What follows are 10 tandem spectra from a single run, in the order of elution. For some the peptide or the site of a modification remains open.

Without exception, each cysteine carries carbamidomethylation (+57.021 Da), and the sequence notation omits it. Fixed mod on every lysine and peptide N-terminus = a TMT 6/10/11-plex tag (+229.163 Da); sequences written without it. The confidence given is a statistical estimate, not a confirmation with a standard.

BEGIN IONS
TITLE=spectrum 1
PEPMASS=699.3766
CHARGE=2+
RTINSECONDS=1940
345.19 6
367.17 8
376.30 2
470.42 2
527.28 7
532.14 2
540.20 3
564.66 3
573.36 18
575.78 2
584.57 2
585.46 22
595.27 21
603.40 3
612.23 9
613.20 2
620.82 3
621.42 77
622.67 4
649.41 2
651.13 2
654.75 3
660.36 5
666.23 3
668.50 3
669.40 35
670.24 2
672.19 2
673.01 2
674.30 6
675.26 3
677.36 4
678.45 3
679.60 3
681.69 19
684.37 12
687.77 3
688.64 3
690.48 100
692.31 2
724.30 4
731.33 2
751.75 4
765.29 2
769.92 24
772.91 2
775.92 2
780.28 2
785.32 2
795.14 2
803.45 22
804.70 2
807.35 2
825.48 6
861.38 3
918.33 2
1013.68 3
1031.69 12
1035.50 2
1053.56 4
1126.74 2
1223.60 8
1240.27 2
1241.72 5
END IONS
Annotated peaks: 803.45 -> y7; 1031.69 -> y9 +ID; 367.17 -> b1 +D[Cation:Na]; 595.27 -> b3 +ID; 724.30 -> b4 +E; 1223.60 -> b9; 690.48 -> parent-H2O++
Potential peptides:
1) DIDEVSSLLR with a sodium ion in place of a proton (+21.982 Da); the site is not settled (good)
Source protein: T-complex protein 1 subunit theta (CCT8, P50990)
Species: Homo sapiens

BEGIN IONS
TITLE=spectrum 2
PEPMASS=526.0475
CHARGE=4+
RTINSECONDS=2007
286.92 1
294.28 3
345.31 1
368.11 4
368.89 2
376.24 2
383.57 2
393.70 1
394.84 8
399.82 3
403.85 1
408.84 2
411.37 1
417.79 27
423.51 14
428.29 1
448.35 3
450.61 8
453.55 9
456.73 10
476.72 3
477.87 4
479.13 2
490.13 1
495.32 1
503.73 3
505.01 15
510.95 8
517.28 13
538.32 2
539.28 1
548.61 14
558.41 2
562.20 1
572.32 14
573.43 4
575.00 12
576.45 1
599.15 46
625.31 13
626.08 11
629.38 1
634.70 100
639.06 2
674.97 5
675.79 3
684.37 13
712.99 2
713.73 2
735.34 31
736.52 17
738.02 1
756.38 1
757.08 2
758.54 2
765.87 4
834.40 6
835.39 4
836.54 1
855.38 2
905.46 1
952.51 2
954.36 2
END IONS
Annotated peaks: 448.35 -> y6++; 505.01 -> y7++ +I; 548.61 -> y8++ +S; 599.15 -> y9++ +T; 399.82 -> y9+++; 634.70 -> y10++ +A; 423.51 -> y10+++; 684.37 -> y11++ +V; 572.32 -> b3 +NLD; 735.34 -> b4 +Y; 834.40 -> b5 +V; 503.73 -> b7++ +AT; 625.31 -> y10-H2O++; 674.97 -> y11-H2O++; 538.32 -> b8-H2O++; 573.43 -> b3 isotope; 736.52 -> b4 isotope; 835.39 -> b5 isotope
Potential peptides:
1) NLDYVATSIHEAVT[Dehydrated]K (fair)
2) NLDYVATSIHE[Dehydrated]AVTK (speculative)
3) NLDYVATS[Dehydrated]IHEAVTK (speculative)
Source protein: Aspartate aminotransferase, cytoplasmic (GOT1, P17174)
Species: Homo sapiens

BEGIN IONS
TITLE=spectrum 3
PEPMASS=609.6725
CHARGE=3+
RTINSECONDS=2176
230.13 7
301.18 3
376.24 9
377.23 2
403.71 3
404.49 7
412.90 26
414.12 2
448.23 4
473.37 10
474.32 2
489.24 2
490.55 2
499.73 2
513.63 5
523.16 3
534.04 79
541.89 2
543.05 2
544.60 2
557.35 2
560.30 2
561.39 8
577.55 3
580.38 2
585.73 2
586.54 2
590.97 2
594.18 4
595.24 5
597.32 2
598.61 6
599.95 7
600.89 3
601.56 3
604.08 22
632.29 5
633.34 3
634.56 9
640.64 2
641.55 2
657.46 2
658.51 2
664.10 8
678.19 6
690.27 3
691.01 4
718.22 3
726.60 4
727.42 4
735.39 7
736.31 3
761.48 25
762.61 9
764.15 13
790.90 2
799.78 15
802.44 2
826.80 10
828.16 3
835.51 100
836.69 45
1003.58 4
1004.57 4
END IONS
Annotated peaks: 376.24 -> y1 +K; 473.37 -> y2 +P; 560.30 -> y3 +S; 534.04 -> y7++; 764.15 -> y11++; 301.18 -> b1 +A; 448.23 -> b2 +F; 561.39 -> b3 +L; 761.48 -> b5 +AE; 634.56 -> b9++; 604.08 -> parent-H2O+++; 377.23 -> y1 isotope; 474.32 -> y2 isotope; 762.61 -> b5 isotope
Potential peptides:
1) AFLAELEQNSPK + a sodium ion in place of a proton (+21.982 Da) (site open) (good)
Source protein: Microtubule-actin cross-linking factor 1, isoforms 1/2/3/4/5 (MACF1, Q9UPN3)
Species: Homo sapiens

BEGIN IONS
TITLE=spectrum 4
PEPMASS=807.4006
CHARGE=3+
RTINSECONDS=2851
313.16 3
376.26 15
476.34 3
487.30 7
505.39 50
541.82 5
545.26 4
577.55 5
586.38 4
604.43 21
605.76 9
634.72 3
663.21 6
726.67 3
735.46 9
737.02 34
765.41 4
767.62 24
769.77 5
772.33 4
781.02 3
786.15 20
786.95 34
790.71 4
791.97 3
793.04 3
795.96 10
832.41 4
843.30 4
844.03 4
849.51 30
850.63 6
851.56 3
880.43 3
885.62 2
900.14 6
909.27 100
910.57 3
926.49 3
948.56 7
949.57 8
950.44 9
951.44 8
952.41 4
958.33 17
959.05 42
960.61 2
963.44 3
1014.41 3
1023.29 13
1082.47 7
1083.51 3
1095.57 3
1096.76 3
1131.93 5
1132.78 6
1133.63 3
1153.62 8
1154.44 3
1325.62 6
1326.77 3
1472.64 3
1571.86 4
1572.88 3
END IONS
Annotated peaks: 376.26 -> y1 +K; 505.39 -> y2 +E; 604.43 -> y3 +V; 735.46 -> y4 +M; 849.51 -> y5 +N; 948.56 -> y6 +V; 1095.57 -> y7 +F; 545.26 -> b3 +SEV; 765.41 -> b5 +GY; 880.43 -> b6 +D; 1082.47 -> b8 +AM; 1153.62 -> b9 +A; 577.55 -> b9++; 1325.62 -> b11 +GD; 1472.64 -> b12 +F; 737.02 -> b12++; 1571.86 -> b13 +V; 786.15 -> b13++; 909.27 -> b15++ +NM; 958.33 -> b16++ +V; 1023.29 -> b17++ +E; 487.30 -> y2-H2O; 586.38 -> y3-H2O; 949.57 -> b16-H2O++; 605.76 -> b10++ or y8++; 850.63 -> y5 isotope; 1083.51 -> b8 isotope; 1096.76 -> y7 isotope; 1154.44 -> b9 isotope; 1326.77 -> b11 isotope; 1572.88 -> b13 isotope
Potential peptides:
1) SEVGYDAMAGDFVNMVEK (firm)
Precursor error: -0.2 ppm
Source protein: 60 kDa heat shock protein, mitochondrial (HSPD1, P10809)
Species: Homo sapiens

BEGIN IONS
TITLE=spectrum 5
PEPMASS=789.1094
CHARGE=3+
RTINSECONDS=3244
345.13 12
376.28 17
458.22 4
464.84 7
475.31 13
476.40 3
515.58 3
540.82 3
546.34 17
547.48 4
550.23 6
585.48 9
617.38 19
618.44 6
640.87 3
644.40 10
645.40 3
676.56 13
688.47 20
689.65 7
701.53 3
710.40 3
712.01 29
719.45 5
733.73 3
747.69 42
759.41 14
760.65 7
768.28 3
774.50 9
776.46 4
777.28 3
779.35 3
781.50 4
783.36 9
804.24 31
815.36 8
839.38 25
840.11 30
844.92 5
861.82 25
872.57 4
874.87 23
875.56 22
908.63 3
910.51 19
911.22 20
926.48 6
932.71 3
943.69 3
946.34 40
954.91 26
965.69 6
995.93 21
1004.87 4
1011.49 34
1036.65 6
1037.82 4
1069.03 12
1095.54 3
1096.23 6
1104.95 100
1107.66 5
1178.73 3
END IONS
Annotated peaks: no ion series assigned
Potential peptides: unknown

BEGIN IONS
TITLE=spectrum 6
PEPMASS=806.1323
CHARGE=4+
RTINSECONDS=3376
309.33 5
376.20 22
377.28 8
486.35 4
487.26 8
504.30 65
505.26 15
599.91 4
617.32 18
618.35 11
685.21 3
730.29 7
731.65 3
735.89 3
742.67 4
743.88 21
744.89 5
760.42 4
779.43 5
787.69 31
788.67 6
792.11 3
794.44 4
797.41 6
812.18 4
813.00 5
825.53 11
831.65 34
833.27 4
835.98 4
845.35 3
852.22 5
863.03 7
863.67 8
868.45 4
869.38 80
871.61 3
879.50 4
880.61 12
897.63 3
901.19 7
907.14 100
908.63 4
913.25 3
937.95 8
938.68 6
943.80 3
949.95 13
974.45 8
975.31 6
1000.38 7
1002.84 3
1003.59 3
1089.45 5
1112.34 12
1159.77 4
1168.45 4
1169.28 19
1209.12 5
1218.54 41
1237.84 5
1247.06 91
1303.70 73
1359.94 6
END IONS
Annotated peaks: no ion series assigned
Potential peptides: not identified

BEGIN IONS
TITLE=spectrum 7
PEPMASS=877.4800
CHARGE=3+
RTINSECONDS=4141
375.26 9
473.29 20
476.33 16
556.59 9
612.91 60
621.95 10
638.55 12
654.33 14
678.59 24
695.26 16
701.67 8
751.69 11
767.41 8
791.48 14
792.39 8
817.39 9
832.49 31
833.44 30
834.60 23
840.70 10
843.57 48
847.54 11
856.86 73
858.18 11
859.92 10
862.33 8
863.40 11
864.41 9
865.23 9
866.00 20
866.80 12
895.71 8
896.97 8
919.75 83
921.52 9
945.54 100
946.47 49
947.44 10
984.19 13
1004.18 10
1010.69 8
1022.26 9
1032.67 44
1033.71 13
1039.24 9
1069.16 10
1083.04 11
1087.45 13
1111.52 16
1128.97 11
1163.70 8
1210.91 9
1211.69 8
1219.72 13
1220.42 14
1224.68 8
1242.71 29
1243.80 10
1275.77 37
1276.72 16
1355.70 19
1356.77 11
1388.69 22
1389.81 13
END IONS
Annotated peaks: 375.26 -> y3 +SLR; 476.33 -> y4 +T; 791.48 -> y7 +DSL; 1032.67 -> y10 +LGA; 1275.77 -> y12 +N[Deamidated]Q; 638.55 -> y12++; 1388.69 -> y13 +L; 695.26 -> y13++; 751.69 -> y14++ +I; 843.57 -> y16++ +PS; 832.49 -> b5; 945.54 -> b6 +L; 1242.71 -> b9 +PSI; 856.86 -> b13++; 847.54 -> b13-H2O++; 1069.16 -> b18-H2O++; 1219.72 -> b21-H2O++; 792.39 -> y7 isotope; 946.47 -> b6 isotope; 1033.71 -> y10 isotope; 1243.80 -> b9 isotope; 1276.72 -> y12 isotope; 1389.81 -> y13 isotope
Potential peptides:
1) QLTEMLPSILN[Deamidated]QLGADSLTSLR (fair)
2) QLTEMLPSILNQ[Deamidated]LGADSLTSLR (speculative)
Source protein: Transcription factor BTF3 (BTF3, P20290)
Species: Homo sapiens

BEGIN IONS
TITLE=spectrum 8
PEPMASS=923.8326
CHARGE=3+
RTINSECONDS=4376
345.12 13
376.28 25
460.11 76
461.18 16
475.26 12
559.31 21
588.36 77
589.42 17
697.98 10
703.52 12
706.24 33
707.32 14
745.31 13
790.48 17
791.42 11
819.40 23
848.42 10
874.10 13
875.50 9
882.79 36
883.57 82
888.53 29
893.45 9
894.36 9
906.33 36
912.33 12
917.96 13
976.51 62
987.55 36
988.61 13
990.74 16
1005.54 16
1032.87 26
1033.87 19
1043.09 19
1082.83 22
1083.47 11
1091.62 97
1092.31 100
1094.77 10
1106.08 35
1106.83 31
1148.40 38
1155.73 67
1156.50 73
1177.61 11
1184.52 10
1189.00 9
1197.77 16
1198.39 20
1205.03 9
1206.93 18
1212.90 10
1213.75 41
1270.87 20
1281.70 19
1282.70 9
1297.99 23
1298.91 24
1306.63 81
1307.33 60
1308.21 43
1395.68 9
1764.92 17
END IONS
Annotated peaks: no ion series assigned
Potential peptides: no confident match

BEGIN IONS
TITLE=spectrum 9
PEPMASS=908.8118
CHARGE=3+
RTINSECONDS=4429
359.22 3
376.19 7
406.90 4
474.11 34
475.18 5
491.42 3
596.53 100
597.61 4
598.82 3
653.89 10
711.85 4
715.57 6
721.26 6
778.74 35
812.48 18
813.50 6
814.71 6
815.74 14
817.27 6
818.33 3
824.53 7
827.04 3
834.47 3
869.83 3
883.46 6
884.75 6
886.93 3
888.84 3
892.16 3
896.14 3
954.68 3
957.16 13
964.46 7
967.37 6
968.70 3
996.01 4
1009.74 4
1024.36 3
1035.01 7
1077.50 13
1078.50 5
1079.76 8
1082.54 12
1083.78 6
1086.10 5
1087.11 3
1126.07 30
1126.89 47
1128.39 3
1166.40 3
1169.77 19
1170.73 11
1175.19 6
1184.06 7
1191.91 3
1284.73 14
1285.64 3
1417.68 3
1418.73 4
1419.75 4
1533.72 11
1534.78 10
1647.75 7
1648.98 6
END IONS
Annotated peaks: no ion series assigned
Potential peptides: unknown

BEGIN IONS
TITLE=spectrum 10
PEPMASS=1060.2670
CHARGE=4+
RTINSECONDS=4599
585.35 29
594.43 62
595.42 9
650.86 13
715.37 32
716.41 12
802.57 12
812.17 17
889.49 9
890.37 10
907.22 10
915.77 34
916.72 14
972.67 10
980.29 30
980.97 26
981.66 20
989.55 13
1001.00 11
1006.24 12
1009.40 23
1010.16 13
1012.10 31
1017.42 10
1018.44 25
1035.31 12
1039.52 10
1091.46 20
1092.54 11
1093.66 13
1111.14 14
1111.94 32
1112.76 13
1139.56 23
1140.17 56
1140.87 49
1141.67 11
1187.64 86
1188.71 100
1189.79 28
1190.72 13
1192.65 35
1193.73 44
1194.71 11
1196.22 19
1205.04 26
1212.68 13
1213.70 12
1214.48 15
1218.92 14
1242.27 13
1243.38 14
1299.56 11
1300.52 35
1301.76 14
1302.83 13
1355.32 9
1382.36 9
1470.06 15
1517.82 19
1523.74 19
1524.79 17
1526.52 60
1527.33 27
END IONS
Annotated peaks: no ion series assigned
Potential peptides: no reliable match

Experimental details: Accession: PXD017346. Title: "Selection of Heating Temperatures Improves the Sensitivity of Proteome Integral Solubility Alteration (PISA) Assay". Sampled organism(s): Homo sapiens. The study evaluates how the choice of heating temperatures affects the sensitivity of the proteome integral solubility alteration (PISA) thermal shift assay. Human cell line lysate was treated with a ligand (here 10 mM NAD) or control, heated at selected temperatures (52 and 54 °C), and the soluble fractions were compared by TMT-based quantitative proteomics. Sample details: material: cell line lysate. Digestion enzyme: trypsin. Peptides were fragmented with CID and the spectra were recorded on Orbitrap Fusion. Fragment masses are of low resolution, good to about 0.5 m/z.